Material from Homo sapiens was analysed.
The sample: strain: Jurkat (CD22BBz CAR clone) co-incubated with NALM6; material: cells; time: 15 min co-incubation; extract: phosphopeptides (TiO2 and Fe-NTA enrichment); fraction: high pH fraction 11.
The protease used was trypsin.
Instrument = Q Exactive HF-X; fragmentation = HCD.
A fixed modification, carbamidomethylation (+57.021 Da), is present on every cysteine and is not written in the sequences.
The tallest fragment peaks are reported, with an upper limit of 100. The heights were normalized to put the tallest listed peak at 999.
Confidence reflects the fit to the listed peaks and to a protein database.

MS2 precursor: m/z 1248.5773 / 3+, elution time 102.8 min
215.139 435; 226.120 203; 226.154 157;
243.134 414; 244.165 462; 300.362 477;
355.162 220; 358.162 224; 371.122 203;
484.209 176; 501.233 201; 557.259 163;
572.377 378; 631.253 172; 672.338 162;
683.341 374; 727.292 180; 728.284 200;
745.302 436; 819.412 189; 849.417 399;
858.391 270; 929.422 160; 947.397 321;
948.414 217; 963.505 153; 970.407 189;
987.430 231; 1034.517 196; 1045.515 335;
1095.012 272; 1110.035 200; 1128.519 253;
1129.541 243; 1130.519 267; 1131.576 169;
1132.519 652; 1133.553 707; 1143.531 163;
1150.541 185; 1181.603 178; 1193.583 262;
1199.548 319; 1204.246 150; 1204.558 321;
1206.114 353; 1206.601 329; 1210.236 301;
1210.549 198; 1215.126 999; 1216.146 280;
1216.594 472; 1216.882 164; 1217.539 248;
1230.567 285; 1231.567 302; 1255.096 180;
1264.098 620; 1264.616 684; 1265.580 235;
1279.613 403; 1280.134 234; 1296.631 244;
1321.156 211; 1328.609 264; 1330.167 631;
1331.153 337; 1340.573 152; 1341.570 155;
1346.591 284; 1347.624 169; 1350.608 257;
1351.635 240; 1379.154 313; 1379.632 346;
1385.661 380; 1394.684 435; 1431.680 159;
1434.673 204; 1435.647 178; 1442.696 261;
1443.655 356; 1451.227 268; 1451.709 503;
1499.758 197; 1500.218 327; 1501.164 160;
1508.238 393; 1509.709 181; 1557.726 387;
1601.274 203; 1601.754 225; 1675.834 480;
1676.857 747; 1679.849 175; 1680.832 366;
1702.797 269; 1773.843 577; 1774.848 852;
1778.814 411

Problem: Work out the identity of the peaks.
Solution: 215.139 [a2], 226.154 [y2-H2O], 243.134 [b2], 244.165 [y2], 358.162 [b3], 484.209 [b5-H2O], 572.377 [y5], 631.253 [b6], 727.292 [b7-H2O], 728.284 [b7-NH3], 745.302 [b7], 858.391 [b8], 963.505 [y8], 970.407 [b9-NH3], 987.430 [b9], 1045.515 [y18-H3PO4^2], 1110.035 [y19-H3PO4^2], 1130.519 [y9], 1150.541 [y19-NH3^2], 1199.548 [b21^2], 1215.126 [y21-H3PO4^2], 1217.539 [b11], 1231.567 [y10], 1255.096 [y21-H2O^2], 1264.098 [y21^2], 1279.613 [y22-H3PO4^2], 1328.609 [y22^2], 1330.167 [y23-H3PO4^2], 1346.591 [y11], 1379.154 [y23^2], 1394.684 [y24-H3PO4^2], 1434.673 [y24-H2O^2], 1443.655 [y24^2], 1451.227 [y25-H3PO4^2], 1500.218 [y25^2], 1508.238 [y26-H3PO4^2], 1601.274 [y28-H3PO4^2]

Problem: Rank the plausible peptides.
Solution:
1. IEDSGENLETEPLESQDRELLDTS[Phospho]FEDLSKPK (prob. 85%)
2. IEDSGENLETEPLESQDRELLDT[Phospho]SFEDLSKPK (prob. 10%)
The site of the modification is ambiguous.